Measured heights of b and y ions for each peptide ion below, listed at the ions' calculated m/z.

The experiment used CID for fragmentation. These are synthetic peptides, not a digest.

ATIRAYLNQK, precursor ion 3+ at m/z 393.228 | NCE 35
147.1128  1 y1; 173.0921  13 b2; 195.1108  1 y3++; 221.6423  2 b4++; 251.6528  2 y4++; 257.1608  1 b5++; 275.1714  1 y2; 286.1761  1 b3;
333.1845  1 y5++; 338.6925  8 b6++; 389.2143  1 y3; 442.2773  2 b4; 446.7536  10 y7++; 452.2560  1 b8++; 502.2984  14 y4; 503.2956  100 y8++;
513.3143  1 b5; 516.2853  1 b9++; 553.8195  29 y9++; 665.3617  1 y5; 676.3777  2 b6; 736.3988  1 y6; 789.4617  1 b7; 903.5047  1 b8;
1031.5632  1 b9

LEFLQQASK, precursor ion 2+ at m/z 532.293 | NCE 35
217.1239  1 y4++; 243.1339  64 b2; 281.1532  1 y5++; 305.1819  8 y3; 337.6952  1 y6++; 390.2024  24 b3; 433.2405  19 y4; 475.7507  10 y8++;
503.2864  12 b4; 561.2991  42 y5; 631.3450  9 b5; 674.3832  38 y6; 759.4036  5 b6; 821.4516  100 y7; 830.4407  13 b7; 917.4727  7 b8;
950.4942  7 y8

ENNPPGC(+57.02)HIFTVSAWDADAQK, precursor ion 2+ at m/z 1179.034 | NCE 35
346.2085  3 y3; 358.1357  1 b3; 455.1885  2 b4; 461.2354  3 y4; 532.2725  13 y5; 545.7618  1 y10++; 552.2413  1 b5; 596.2856  1 y11++;
609.2627  1 b6; 634.2798  1 b11++; 647.2995  7 y6; 726.3619  1 y13++; 727.3301  1 b13++; 769.2933  3 b7; 833.3788  9 y7; 855.8883  1 b15++;
903.4174  1 y16++; 904.4159  6 y8; 906.3523  4 b8; 951.9438  4 y17++; 991.4479  35 y9; 1000.4702  100 y18++; 1019.4363  10 b9; 1041.9524  1 b19++;
1057.4917  16 y19++; 1090.5164  7 y10; 1105.9817  4 b20++; 1114.5131  6 y20++; 1166.5048  3 b10; 1191.5641  9 y11; 1267.5525  3 b11; 1338.6324  19 y12;
1366.6208  13 b12; 1451.7166  9 y13; 1453.6528  3 b13; 1524.6899  3 b14; 1588.7754  9 y14; 1710.7693  3 b15; 1748.8060  1 y15; 1805.8275  1 y16;
1825.7963  5 b16; 1896.8334  2 b17; 1902.8802  4 y17

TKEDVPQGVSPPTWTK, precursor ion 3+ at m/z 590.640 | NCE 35
180.0999  1 b3++; 230.1499  4 b2; 248.1605  3 y2; 268.1474  2 y4++; 287.1476  1 b5++; 316.6738  3 y5++; 335.6740  2 b6++; 359.1925  4 b3;
365.2001  40 y6++; 399.7032  16 b7++; 408.7162  31 y7++; 428.2140  14 b8++; 434.2398  5 y3; 458.2504  6 y8++; 474.2195  5 b4; 477.7482  94 b9++;
521.2642  74 b10++; 535.2875  6 y4; 550.7904  5 y10++; 569.7906  36 b11++; 573.2878  89 b5; 599.3168  27 y11++; 618.3170  3 b12++; 632.3402  17 y5;
648.8510  6 y12++; 668.8408  3 b13++; 670.3406  8 b6; 706.3644  6 y13++; 729.3930  94 y6; 770.8857  7 y14++; 798.3992  17 b7; 812.4043  9 b15++;
816.4250  100 y7; 834.9332  2 y15++; 855.4207  15 b8; 915.4935  6 y8; 954.4891  23 b9; 972.5149  17 y9; 1041.5211  9 b10; 1100.5735  1 y10;
1138.5739  1 b11; 1235.6266  1 b12; 1296.6947  1 y12

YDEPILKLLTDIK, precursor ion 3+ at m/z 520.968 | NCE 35
147.1128  1 y1; 188.1155  2 y3++; 260.1969  61 y2; 279.0975  30 b2; 295.1814  2 y5++; 351.7234  1 y6++; 375.2238  6 y3; 408.1401  24 b3;
415.7709  8 y7++; 472.3130  15 y8++; 476.2715  22 y4; 577.3813  48 y10++; 589.3555  14 y5; 618.2770  5 b5; 641.9026  100 y11++; 651.3530  55 b11++;
699.4161  95 y12++; 702.4396  10 y6; 707.8950  3 b12++; 731.3610  10 b6; 830.5346  2 y7; 859.4560  4 b7; 943.6187  2 y8; 972.5400  2 b8;
1085.6241  1 b9; 1301.6987  1 b11

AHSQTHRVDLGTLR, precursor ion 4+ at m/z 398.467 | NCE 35
144.6051  1 y2++; 175.1190  2 y1; 195.1290  1 y3++; 209.1033  11 b2; 212.6006  1 b4++; 223.6397  1 y4++; 263.1244  1 b5++; 273.4720  2 b7+++;
280.1818  1 y5++; 288.2030  8 y2; 296.1353  1 b3; 306.4949  2 b8+++; 331.6539  1 b6++; 344.8372  66 b9+++; 356.2087  3 y9+++; 382.5319  6 b10+++;
389.8913  100 y10+++; 401.5390  1 b11+++; 424.1939  1 b4; 432.5775  1 y11+++; 435.2216  1 b12+++; 446.2722  14 y4; 459.2386  1 b8++; 461.5881  41 y12+++;
465.2800  5 y8++; 507.2744  12 y13+++; 516.7521  14 b9++; 525.2416  5 b5; 533.8094  8 y9++; 559.3562  12 y5; 573.2941  5 b10++; 584.3333  3 y10++;
601.8049  7 b11++; 648.3625  1 y11++; 652.3287  1 b12++; 662.3005  1 b6; 674.3832  1 y6; 691.8786  1 y12++; 773.4516  1 y7; 1032.4969  1 b9